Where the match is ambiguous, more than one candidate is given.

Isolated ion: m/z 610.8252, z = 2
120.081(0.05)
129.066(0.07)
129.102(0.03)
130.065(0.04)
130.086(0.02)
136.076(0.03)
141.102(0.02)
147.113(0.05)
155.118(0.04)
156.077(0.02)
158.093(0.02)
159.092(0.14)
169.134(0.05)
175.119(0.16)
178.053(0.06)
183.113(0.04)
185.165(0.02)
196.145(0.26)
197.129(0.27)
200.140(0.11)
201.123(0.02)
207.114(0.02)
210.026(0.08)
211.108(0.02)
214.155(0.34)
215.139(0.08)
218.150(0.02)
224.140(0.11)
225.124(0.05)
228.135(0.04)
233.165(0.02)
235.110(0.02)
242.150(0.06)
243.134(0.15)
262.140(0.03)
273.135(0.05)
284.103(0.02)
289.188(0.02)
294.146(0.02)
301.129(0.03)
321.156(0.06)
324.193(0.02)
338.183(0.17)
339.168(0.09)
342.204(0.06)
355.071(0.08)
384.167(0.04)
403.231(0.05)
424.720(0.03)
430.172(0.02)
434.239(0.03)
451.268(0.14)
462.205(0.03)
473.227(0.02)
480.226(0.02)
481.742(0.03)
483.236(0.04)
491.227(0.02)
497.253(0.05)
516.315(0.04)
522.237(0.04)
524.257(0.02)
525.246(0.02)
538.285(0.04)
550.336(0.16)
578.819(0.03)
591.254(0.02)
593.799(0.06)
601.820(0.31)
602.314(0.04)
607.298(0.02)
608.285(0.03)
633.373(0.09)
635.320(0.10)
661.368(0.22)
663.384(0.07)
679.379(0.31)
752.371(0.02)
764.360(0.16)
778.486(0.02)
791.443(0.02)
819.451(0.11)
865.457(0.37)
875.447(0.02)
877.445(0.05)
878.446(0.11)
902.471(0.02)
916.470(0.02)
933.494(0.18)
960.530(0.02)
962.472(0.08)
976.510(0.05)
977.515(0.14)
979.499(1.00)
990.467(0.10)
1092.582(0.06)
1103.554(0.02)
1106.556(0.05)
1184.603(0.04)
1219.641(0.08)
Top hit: QINWT(+27.99)VLYR
Estimated confidence: fairly confident, 90%
Modifications: formylation on T5 | Calculated mass: 1219.6350 Da | Mass error: +0.7 ppm | Intensity explained: 55% | Bond coverage: 8 of 8 | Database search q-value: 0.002
Identified fragments: 175.119 [y1], 338.183 [y2], 451.268 [y3], 550.336 [y4], 679.379 [y5], 865.457 [y6], 979.499 [y7], 1092.582 [y8], 242.150 [b2], 158.093 [y1-NH3], 321.156 [y2-NH3], 434.239 [y3-NH3], 661.368 [y5-H2O], 424.720 [y6-NH3++], 962.472 [y7-NH3], 481.742 [y7-NH3++], 538.285 [y8-NH3++], 224.140 [b2-H2O], 225.124 [b2-NH3], 339.168 [b3-NH3], 524.257 [b4-H2O], 525.246 [b4-NH3], 752.371 [b6-H2O], 214.155 [a2], 601.820 [precursor-H2O++], 602.314 [precursor-NH3++], 200.140 [internal-IN-CO], 228.135 [internal-IN], 273.135 [internal-NW-CO], 301.129 [internal-NW], 324.193 [internal-T(+27.99)VL-H2O], 342.204 [internal-T(+27.99)VL], 430.172 [internal-NWT(+27.99)], 136.076 [imm. Y], 159.092 [imm. W]

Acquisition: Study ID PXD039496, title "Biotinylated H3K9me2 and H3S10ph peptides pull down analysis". The origin of the sample is Mus musculus. Sample details: strain: EGFP-SSC cell line; material: spermatogonial stem cell lysate; treatment: H3K9me2 peptide bait; time: 48 h differentiation co-culture; extract: biotin-streptavidin peptide pull-down, on-bead digest. Digestion protease: trypsin. Run on Orbitrap Fusion Lumos. Processing: isotope clusters collapsed and converted to charge 1; other peaks left as measured.